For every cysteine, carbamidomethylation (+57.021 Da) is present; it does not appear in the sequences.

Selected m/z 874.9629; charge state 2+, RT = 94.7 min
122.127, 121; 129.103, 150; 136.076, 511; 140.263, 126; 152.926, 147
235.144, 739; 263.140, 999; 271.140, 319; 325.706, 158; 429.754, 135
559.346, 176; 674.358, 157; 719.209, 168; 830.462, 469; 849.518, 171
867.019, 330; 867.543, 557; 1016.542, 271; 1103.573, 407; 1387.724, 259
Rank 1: VYVGNLSWGVDDLALK (90%)
Modified residues: none; Molecular formula: C81H125N19O24; Monoisotopic mass: 1747.9145 Da; Share of listed intensity explained: 67%; Bonds covered: 6 of 15; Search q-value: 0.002; Observed mass: 1747.911 Da; Order not fixed by the main ion series: V1-Y2, G4-L6, G9-D11, D12-K16
Peak labels: 559.346: y5; 830.462: y8; 1016.542: y9; 1103.573: y10; 1387.724: y13; 263.140: b2; 129.103: y1-H2O; 235.144: a2; 271.140: internal-VGN; 136.076: imm(Y)

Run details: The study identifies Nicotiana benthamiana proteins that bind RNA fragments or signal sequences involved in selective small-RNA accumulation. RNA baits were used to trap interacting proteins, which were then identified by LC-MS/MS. For digestion, trypsin was used. Recorded with HCD fragmentation (instrument: Orbitrap Exploris 480).